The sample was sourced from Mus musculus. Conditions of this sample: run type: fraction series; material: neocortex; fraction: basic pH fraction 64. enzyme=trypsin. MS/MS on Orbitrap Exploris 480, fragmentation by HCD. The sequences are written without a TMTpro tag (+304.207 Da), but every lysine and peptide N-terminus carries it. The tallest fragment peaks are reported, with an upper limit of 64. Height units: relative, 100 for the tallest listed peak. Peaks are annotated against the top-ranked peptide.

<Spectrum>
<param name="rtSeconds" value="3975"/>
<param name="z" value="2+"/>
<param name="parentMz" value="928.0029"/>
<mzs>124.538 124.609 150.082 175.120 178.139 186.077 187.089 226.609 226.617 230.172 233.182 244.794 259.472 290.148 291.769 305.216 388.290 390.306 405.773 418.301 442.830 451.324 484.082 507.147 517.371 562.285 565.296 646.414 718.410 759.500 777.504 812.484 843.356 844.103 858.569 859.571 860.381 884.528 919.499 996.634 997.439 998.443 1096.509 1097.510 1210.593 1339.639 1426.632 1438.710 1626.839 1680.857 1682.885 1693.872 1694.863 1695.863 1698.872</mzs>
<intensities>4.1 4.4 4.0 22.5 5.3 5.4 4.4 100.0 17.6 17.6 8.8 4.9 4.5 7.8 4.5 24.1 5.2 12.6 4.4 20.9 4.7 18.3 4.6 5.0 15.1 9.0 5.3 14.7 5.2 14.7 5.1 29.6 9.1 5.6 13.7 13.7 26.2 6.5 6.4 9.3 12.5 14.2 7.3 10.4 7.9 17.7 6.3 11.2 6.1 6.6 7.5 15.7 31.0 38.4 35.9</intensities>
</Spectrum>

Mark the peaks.
y1 (175.120); y2 (290.148); whole tag (305.216); a1 (390.306); b1 (418.301); b2 (517.371); b3 (646.414); b4 (759.500); y7-17 (843.356); b5 (858.569); b5 M+1 (859.571); y7 (860.381); p-17(2+) (919.499); y8 (997.439); y8 M+1 (998.443); y9 (1096.509)

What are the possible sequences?
1. LVEIVHPSQEEDR | 0.99

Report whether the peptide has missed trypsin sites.
No missed cleavages.

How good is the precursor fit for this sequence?
+5.6 ppm, based on a calculated m/z of 927.9977.

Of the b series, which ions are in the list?
b1, b2, b3, b4 and b5.